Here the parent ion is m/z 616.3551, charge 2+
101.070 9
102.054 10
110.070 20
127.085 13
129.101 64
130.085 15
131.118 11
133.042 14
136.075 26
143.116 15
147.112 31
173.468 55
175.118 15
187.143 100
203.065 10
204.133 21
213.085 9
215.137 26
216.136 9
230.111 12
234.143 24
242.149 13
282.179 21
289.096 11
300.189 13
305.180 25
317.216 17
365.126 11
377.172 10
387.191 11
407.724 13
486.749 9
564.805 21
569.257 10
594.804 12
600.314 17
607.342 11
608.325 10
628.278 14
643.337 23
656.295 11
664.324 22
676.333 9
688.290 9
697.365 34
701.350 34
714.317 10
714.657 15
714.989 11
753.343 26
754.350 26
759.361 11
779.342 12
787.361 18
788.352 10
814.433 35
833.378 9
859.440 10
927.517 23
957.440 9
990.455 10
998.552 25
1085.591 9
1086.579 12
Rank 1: RGVTSAELLASK
Conf.: 0.90
Monoisotopic mass: 1230.6932 Da | Matched intensity: 28% | Neutral mass: 1230.696 Da | Stretches of unproven order: R1-E7
Assignments:
129.101: y1-H2O
814.433: b8
701.350: b7
147.112: y1
998.552: b10
305.180: y3
234.143: y2
927.517: b9
130.085: y1-NH3
407.724: b8++
607.342: prec-H2O++
102.054: E immonium
1085.591: b11
216.136: y2-H2O

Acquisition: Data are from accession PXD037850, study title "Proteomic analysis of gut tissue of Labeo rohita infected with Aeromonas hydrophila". Sampled organism(s): Labeo rohita. Digestion enzyme: trypsin. Precursors were fragmented using HCD; instrument: Orbitrap Fusion.